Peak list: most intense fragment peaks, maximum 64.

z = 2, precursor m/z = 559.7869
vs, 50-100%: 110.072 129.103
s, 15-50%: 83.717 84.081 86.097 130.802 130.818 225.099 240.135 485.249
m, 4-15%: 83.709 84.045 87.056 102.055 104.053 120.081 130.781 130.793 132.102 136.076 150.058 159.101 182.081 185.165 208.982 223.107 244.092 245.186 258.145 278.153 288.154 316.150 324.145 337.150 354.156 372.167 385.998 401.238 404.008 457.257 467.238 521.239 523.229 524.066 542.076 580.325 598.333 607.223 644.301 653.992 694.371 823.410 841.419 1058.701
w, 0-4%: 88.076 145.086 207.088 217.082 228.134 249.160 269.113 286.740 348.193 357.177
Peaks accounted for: 150.058: y1, 278.153: y2, 521.239: y4, 225.099: b2, 372.167: b3, 485.249: b4, 598.333: b5, 841.419: b7, 207.088: b2-H2O, 354.156: b3-H2O, 467.238: b4-H2O, 580.325: b5-H2O, 694.371: b6-H2O, 823.410: b7-H2O, 457.257: a4, 348.193: SFI internal, 357.177: INE internal, 84.045: E-H2O immonium, 84.081: K-NH3 immonium, 86.097: L/I immonium, 87.056: N immonium, 102.055: E immonium, 104.053: M immonium, 110.072: H immonium, 120.081: F immonium
Likeliest peptide: HSFIINEKM
Confidence in the match: confident
Mods: none
Chemical formula: C50H79N13O14S
Monoisotopic mass: 1117.5590 Da
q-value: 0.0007
Neutral mass: 1117.559 Da
Order taken from the database: H1-S2, N6-E7

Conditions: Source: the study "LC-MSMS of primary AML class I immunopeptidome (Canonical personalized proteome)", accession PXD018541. Sample organism: Homo sapiens. About 98 million thawed leukemic blasts were snap-frozen. MHC class I peptides were immunopurified and analysed by label-free LC-MS/MS on a Q Exactive HF, mostly in two technical replicates per sample. Sample details: material: leukemic blasts; clinical group: acute myeloid leukemia; extract: MHC class I peptides. Undigested sample; no protease applied. Instrument: Q Exactive HF.